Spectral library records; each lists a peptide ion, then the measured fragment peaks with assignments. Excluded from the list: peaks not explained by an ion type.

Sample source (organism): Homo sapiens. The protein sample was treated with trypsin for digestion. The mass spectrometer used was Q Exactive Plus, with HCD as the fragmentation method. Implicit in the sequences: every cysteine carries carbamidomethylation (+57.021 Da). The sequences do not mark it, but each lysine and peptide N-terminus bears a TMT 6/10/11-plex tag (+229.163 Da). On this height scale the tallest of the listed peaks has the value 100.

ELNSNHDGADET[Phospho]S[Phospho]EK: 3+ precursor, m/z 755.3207
230.169,100 cleaved tag
331.216,6 a1
359.210,17 b1
376.273,44 y1
454.224,9 b6-NH3²⁺
462.738,21 b6²⁺
472.295,11 b2
487.306,9 y2-H2O
505.316,22 y2
511.247,6 b7-H2O²⁺
511.738,21 b7-NH3²⁺
520.251,48 b7²⁺
540.249,11 b8-NH3²⁺
548.762,38 b8²⁺
574.336,18 y3-H3PO4
584.280,10 b9²⁺
586.336,25 b3
632.790,8 b10-H2O²⁺
633.280,13 b10-NH3²⁺
641.794,25 b10²⁺
645.375,6 a4
673.369,21 b4
706.315,8 b11²⁺
747.833,6 b12-H3PO4²⁺
759.416,18 a5
787.411,73 b5
924.469,6 b6
1039.497,7 b7
1282.580,6 b10
Match confidence: 99%

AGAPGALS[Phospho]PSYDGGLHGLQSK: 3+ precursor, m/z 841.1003
136.076,5 imm(Y)
155.081,2 internal-PG
167.081,6 internal-PS-H2O
185.092,3 internal-PS
195.087,11 internal-HG
226.118,3 internal-GAP
230.170,35 cleaved tag
273.212,6 a1
301.207,10 b1
308.171,7 internal-GLH
358.228,14 b2
365.192,5 internal-GGLH
376.275,22 y1
401.270,19 a3
429.265,53 b3
436.230,2 internal-HGLQ
440.763,3 y6-H2O²⁺
449.768,32 y6²⁺
463.181,3 internal-PSYD
463.307,34 y2
534.821,2 y8²⁺
563.331,11 y9²⁺
573.354,3 y3-H2O
574.339,6 y3-NH3
583.339,16 b5
591.365,30 y3
620.844,4 y10²⁺
626.381,13 a6
654.376,34 b6
704.449,21 y4
739.466,4 a7
744.442,3 y5-NH3
761.470,100 y5
767.460,15 b7
794.418,10 y13²⁺
808.440,10 parent-H3PO4³⁺
808.774,24 parent-H3PO4³⁺ M+1
831.923,5 b16-H3PO4²⁺
836.481,36 b8-H3PO4
860.434,4 b17-H3PO4²⁺
860.936,5 b17-H3PO4²⁺ M+1
898.529,31 y6
916.977,2 b18-H3PO4²⁺
998.027,7 y18-H3PO4²⁺
998.527,11 y18-H3PO4²⁺ M+1
1011.612,3 y7
1020.566,4 b10-H3PO4
1051.606,3 y8-NH3
1068.635,3 y8
1125.655,10 y9
1240.683,6 y10
1298.656,13 b12-H3PO4
1403.747,3 y11
1412.698,7 b14-H3PO4
1490.777,2 y12
1525.781,11 b15-H3PO4
Match confidence: 98%

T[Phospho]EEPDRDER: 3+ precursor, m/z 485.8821
157.108,2 y1-H2O
158.092,5 y1-NH3
175.119,37 y1
209.091,2 internal-EP-H2O
213.086,6 internal-PD
227.102,3 internal-EP
230.170,9 cleaved tag
272.135,7 internal-DR
279.634,2 y4-NH3²⁺
286.150,5 y2-H2O
287.134,6 y2-NH3
288.148,19 y4²⁺
304.161,100 y2
345.661,2 y5²⁺
369.187,2 internal-PDR
385.181,2 y6-H2O²⁺
385.674,7 y6-NH3²⁺
394.187,33 y6²⁺
401.177,3 y3-H2O
402.161,3 y3-NH3
411.183,3 b1
419.187,9 y3
442.248,16 b2-H3PO4
449.702,2 y7-H2O²⁺
453.222,22 parent-H3PO4³⁺
458.708,6 y7²⁺
484.214,15 internal-PDRD
527.752,11 b7-H3PO4²⁺
540.226,3 b2
558.261,4 y4-NH3
571.291,13 b3-H3PO4
576.740,2 b7²⁺
613.255,5 internal-PDRDE
669.267,4 b3
673.288,10 y5-NH3
770.340,15 y6-NH3
783.371,3 b5-H3PO4
899.380,3 y7-NH3
Match confidence: 99%